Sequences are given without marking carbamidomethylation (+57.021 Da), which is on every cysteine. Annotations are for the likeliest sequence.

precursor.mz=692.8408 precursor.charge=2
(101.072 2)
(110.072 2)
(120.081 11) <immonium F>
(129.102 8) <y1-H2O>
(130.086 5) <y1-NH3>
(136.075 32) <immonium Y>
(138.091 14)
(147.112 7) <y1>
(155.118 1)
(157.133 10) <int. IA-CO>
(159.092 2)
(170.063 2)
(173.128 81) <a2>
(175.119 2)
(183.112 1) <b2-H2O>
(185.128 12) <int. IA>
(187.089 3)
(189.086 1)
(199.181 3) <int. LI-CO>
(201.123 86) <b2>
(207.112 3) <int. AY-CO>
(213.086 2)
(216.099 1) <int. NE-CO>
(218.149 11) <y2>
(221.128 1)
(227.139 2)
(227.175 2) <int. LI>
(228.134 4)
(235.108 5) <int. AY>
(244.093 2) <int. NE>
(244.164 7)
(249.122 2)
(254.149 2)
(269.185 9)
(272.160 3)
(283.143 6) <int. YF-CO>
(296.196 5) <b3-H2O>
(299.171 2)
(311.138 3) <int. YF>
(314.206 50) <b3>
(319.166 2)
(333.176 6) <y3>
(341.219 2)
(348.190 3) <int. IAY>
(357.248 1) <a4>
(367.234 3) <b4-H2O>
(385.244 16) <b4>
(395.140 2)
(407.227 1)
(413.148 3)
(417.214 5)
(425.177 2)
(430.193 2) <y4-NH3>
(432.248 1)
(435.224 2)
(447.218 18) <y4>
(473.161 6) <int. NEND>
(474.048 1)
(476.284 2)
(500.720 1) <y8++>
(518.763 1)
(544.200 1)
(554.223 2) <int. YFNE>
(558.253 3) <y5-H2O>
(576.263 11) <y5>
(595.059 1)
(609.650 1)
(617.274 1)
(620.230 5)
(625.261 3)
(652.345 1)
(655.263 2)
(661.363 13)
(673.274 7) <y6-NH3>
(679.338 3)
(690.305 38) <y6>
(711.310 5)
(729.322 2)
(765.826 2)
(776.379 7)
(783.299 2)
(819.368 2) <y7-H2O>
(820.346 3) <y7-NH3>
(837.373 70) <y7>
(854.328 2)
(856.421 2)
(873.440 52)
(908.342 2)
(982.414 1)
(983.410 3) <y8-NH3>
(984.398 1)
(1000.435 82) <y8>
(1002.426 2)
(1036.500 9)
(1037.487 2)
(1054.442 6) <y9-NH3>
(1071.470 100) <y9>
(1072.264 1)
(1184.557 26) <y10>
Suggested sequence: SLIAYFNENDAK
Confidence: almost certain
Could also be: nothing close
Formula: C62H93N15O21 | Theoretical neutral mass: 1383.6670 Da | Matched intensity: 78% | Organism: Flavobacterium johnsoniae | Observed mass: 1383.667 Da | Stretches of unproven order: S1-L2

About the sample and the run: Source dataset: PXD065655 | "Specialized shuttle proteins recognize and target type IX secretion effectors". The sample originates from Flavobacterium johnsoniae. Recorded for this sample: strain: CJ1827 (streptomycin-resistant derivative of ATCC 17061); material: cell lysate; medium: Casitone Yeast Extract (CYE); extract: anti-GFP co-immunoprecipitation after DSSO cross-linking. The proteins underwent trypsin digestion. Measurements were performed with Q Exactive Plus as the instrument. The peak lists were processed by MaxQuant, which moves fragments of known charge to their 1+ m/z.